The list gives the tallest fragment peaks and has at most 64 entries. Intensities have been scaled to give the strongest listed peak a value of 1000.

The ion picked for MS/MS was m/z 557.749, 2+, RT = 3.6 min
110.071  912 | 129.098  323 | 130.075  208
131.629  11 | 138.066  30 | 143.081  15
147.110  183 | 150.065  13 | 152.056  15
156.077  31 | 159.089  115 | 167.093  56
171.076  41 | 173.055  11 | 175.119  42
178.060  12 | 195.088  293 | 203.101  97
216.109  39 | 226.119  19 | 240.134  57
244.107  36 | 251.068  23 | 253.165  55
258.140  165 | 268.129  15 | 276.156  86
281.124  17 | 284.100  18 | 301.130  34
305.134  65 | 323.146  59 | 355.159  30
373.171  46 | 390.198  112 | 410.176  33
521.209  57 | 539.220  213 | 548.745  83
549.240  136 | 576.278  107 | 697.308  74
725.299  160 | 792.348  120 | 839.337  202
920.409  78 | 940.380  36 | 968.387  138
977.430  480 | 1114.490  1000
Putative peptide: HGQSEWNEK (prob. 0.99)
Chemical formula: C47H67N15O17 | Calculated monoisotopic mass: 1113.4839 Da | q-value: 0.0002 | Stretches of unproven order: none
Ion assignments:
110.071  912 = Imm-H | 129.098  323 = unassigned | 130.075  208 = unassigned
131.629  11 = unassigned | 138.066  30 = unassigned | 143.081  15 = unassigned
147.110  183 = y1 | 150.065  13 = unassigned | 152.056  15 = unassigned
156.077  31 = unassigned | 159.089  115 = Imm-W | 167.093  56 = a2
171.076  41 = unassigned | 173.055  11 = unassigned | 175.119  42 = unassigned
178.060  12 = unassigned | 195.088  293 = b2 | 203.101  97 = unassigned
216.109  39 = unassigned | 226.119  19 = unassigned | 240.134  57 = unassigned
244.107  36 = unassigned | 251.068  23 = unassigned | 253.165  55 = unassigned
258.140  165 = y2-H2O | 268.129  15 = unassigned | 276.156  86 = y2
281.124  17 = unassigned | 284.100  18 = unassigned | 301.130  34 = internal WN
305.134  65 = b3-H2O | 323.146  59 = b3 | 355.159  30 = unassigned
373.171  46 = y3-NH3 | 390.198  112 = y3 | 410.176  33 = b4
521.209  57 = b5-H2O | 539.220  213 = b5 | 548.745  83 = prec-H2O²⁺
549.240  136 = prec-NH3²⁺ | 576.278  107 = y4 | 697.308  74 = a6
725.299  160 = b6 | 792.348  120 = y6 | 839.337  202 = b7
920.409  78 = y7 | 940.380  36 = unassigned | 968.387  138 = b8
977.430  480 = y8 | 1114.490  1000 = prec

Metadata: Proteins were proteolysed with trypsin.